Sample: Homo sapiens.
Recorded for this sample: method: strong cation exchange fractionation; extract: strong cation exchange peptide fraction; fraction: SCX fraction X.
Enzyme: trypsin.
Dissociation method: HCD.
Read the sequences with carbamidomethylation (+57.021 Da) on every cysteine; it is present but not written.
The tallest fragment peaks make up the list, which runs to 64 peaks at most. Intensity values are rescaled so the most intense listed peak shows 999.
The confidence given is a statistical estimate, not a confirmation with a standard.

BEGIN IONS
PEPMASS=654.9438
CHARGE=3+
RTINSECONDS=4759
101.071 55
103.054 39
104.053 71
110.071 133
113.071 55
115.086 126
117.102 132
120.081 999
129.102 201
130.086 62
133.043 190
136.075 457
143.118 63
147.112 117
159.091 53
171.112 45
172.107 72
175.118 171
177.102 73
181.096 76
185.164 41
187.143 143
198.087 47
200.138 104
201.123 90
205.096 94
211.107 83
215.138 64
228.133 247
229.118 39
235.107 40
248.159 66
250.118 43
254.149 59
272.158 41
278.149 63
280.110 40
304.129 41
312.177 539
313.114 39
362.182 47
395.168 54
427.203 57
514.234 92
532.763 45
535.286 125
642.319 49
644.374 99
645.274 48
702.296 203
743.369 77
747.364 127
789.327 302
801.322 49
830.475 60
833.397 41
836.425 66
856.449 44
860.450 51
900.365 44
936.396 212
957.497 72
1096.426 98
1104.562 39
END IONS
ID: FGRDLN[Deamidated]YCFSGMSDHR
Conf.: likely
Other contenders: FGR[Deamidated]DLNYCFSGMSDHR, unlikely
Measured neutral mass: 1961.810 Da
Interpreted peaks for the leading candidate:
104.053	M immonium
110.071	H immonium
120.081	F immonium
133.043	C(cam) immonium
136.075	Y immonium
175.118	y1
177.102	a2
201.123	DL-CO internal
205.096	b2
229.118	DL internal
235.107	FS internal
312.177	y2
395.168	y7++
427.203	y3
514.234	y4
645.274	y5
702.296	y6
789.327	y7
936.396	y8
1096.426	y9